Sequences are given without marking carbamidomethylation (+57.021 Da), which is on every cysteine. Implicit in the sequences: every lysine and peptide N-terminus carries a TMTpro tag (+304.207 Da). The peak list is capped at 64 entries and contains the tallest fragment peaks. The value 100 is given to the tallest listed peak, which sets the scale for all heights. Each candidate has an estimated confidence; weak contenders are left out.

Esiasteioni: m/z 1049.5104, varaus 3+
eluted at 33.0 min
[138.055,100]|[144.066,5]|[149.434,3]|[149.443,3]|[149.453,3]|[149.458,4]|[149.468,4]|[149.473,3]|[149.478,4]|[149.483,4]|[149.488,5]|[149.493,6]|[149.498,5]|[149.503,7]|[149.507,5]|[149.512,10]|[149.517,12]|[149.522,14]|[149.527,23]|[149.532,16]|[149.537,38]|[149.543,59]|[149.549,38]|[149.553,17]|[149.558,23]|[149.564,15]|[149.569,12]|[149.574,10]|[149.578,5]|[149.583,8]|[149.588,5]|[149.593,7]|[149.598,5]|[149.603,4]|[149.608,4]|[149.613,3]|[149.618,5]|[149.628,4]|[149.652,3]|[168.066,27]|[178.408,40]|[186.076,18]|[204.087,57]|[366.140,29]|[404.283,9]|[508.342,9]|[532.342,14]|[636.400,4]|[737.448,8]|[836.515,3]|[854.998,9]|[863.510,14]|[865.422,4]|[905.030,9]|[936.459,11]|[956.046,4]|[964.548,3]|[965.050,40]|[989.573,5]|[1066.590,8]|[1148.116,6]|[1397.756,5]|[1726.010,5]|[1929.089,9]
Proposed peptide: VQPFN[Glycan:HexNAc3Hex5]VTQGK picked at isotope +1
Estimated confidence: probable
PTMs: an N-glycan of composition HexNAc3Hex5 on N5
Chemical formula: C120[13C]14H219N19[15N]4O61
Matched intensity: 43%
Cleavages seen: 6 of 9
Organism: Homo sapiens
Measured neutral mass: 3145.509 Da (M+1 peak)
Ions assigned: 508.342 [y2] | 636.400 [y3] | 737.448 [y4] | 836.515 [y5] | 404.283 [b1] | 532.342 [b2] | 989.573 [b6] | 138.055 [oxonium HexNAc fragment] | 144.066 [oxonium HexNAc fragment] | 168.066 [oxonium HexNAc-2H2O] | 186.076 [oxonium HexNAc-H2O] | 204.087 [oxonium HexNAc] | 366.140 [oxonium HexHexNAc] | 863.510 [Y0^2] | 965.050 [Y1^2] | 1066.590 [Y2^2] | 1726.010 [Y0] | 1929.089 [Y1]

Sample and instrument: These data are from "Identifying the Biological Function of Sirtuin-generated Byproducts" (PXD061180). Sample from Homo sapiens. Recorded for this sample: strain: HCT116; material: cell lysate; extract: soluble fraction after 48-58 °C heat gradient; multiplexed treatments: water control, O-acetyl-ADP-ribose, ADP-ribose, nicotinamide, NAD, AMP (1 mM each). The proteins underwent trypsin digestion. For these measurements the instrument was Orbitrap Fusion Lumos and fragmentation was done by HCD.